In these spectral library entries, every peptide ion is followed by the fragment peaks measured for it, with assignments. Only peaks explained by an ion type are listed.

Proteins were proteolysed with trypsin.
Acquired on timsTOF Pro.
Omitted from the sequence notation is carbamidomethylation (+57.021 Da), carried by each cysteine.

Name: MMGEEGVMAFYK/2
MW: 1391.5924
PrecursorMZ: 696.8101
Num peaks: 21
235.095 196 a2
263.092 123 b2
286.140 44 int. EGV
310.180 186 y2
316.116 50 int. GEE
320.113 120 b3
382.177 44 int. AFY
421.157 102 a4
449.154 150 b4
457.249 127 y3
528.282 210 y4
622.288 59 y11-H2O++
659.325 380 y5
734.289 65 b7
758.395 84 y6
815.414 729 y7
865.333 53 b8
944.460 603 y8
1073.500 104 y9
1130.522 999 y10
1261.562 340 y11
Estimated probability: 99%

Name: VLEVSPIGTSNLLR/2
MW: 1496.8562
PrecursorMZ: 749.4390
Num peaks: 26
215.142 24 int. LE-CO
243.137 42 int. LE
298.143 27 int. EVS-H2O
314.209 42 a3
316.154 24 int. EVS
342.202 362 b3
413.275 60 a4
429.237 26 int. LEVS
441.273 204 b4
510.293 115 b5-H2O
515.332 55 y4
528.303 321 b5
625.353 43 b6
643.360 64 y12++
699.895 40 y13++
703.415 31 y6
738.443 24 b7
760.434 170 y7
873.521 45 y8
896.516 27 b9
952.551 101 y9-H2O
970.570 999 y9
1057.604 304 y10
1156.671 142 y11
1285.720 73 y12
1497.868 292 p
Estimated probability: 99%